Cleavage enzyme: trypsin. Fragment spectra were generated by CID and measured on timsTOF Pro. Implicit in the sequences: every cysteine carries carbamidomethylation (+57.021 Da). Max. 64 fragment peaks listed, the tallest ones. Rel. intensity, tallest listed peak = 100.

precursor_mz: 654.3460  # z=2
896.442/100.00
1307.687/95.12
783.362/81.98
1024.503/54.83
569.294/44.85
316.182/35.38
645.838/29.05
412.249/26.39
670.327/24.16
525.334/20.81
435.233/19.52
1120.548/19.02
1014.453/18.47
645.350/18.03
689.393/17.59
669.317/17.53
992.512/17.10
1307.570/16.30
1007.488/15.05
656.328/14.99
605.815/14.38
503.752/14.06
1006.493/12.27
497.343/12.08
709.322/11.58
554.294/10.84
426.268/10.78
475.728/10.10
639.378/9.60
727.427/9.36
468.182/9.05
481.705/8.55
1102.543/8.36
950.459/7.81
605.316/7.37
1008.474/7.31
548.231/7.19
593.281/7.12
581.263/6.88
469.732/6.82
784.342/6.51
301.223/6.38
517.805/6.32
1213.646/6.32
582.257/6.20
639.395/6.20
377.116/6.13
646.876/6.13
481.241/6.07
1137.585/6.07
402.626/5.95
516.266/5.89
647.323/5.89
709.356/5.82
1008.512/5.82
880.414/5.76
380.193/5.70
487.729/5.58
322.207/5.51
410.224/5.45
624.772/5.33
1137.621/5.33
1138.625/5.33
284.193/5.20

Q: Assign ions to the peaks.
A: 896.442: y8, 1307.687: p, 783.362: y7, 1024.503: y9, 569.294: y10^2, 316.182: y3, 645.838: p-NH3^2, 412.249: b4, 525.334: b5, 435.233: y4-H2O, 1120.548: y10-NH3, 645.350: p-H2O^2, 669.317: y6, 992.512: b9, 1007.488: y9-NH3, 503.752: y9-H2O^2, 1006.493: y9-H2O, 497.343: a5, 554.294: y5, 426.268: internal AIQL, 639.378: b6, 468.182: internal NDTH, 1137.585: y10, 284.193: b3

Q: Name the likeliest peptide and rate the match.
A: VAIQLNDTHPSL (0.99)

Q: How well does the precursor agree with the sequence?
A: -8.2 ppm, based on a calculated m/z of 654.3513.

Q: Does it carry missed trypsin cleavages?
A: The peptide contains none.

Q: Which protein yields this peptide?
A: Glycogen phosphorylase, muscle form (PYGM, P11217), residues 334 to 345; the same sequence is also encoded elsewhere (other genes: 1).

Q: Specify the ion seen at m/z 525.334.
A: It is b5 at m/z 525.334: the first 5 residues (VAIQL), charge 1+.